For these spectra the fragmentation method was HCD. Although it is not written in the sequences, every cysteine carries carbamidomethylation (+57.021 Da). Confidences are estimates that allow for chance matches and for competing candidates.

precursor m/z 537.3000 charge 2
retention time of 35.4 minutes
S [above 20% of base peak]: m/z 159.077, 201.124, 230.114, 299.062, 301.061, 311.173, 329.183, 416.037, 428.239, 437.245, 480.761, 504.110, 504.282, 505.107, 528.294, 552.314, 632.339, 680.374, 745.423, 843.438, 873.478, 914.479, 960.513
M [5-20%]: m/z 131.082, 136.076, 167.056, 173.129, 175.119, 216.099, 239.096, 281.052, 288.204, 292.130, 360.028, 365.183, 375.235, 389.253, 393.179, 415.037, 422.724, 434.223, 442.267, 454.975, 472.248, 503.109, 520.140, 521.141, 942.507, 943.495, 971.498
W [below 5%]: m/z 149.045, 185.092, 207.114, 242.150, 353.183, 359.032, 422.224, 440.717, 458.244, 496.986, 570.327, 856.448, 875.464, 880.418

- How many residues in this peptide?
  Its length is 9 residues.

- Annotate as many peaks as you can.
  y1 +R 175.119, y2 +I 288.204, y3 +S 375.235, y4 +E 504.282, y5 +Q 632.339, y6 +L 745.423, y7 +Q 873.478, y7++ 437.245, y8 +S 960.513, y8++ 480.761, b2 +IS 201.124, b3 +Q 329.183, b4 +L 442.267, b5 +Q 570.327, y7-NH3 856.448, y7-H2O++ 428.239, y8-H2O 942.507, y8-NH3 943.495, y8-NH3++ 472.248, b3-H2O 311.173, b5-H2O 552.314, a2 173.129, parent-H2O++ 528.294, internal-SQ 216.099, internal-QL 242.150

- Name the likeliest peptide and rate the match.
  ISQLQESIR
Estimated probability: 99%